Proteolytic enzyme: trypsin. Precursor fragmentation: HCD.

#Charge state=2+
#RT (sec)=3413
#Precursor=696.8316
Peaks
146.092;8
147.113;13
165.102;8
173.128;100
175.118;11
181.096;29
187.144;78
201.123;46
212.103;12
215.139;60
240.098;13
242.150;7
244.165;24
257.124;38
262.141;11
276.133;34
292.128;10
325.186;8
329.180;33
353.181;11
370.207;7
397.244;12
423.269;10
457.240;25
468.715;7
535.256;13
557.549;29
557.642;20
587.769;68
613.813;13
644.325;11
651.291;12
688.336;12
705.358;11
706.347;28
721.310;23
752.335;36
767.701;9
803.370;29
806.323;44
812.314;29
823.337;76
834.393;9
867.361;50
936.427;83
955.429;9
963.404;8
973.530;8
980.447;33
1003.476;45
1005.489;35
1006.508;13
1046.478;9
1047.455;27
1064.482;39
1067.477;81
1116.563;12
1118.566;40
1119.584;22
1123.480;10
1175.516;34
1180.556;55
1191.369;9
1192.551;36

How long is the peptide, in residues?
A total of 11 residues.

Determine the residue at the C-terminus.
K = lysine.

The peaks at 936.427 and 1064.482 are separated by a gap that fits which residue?
They sit 128.055 apart, and that matches glutamine (Q) (residue mass 128.059).

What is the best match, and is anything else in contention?
SIQQIQC[Carbamidomethyl]C[Carbamidomethyl]LDK 0.99

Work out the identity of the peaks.
- 147.113: y1
- 173.128: a2
- 201.123: b2
- 262.141: y2
- 329.180: b3
- 370.207: int. IQQ
- 457.240: b4
- 468.715: y7^2+
- 535.256: y4
- 587.769: y9-H2O^2+
- 644.325: y10-H2O^2+
- 806.323: y6-NH3
- 823.337: y6
- 936.427: y7
- 1046.478: y8-H2O
- 1047.455: y8-NH3
- 1064.482: y8
- 1175.516: y9-NH3
- 1192.551: y9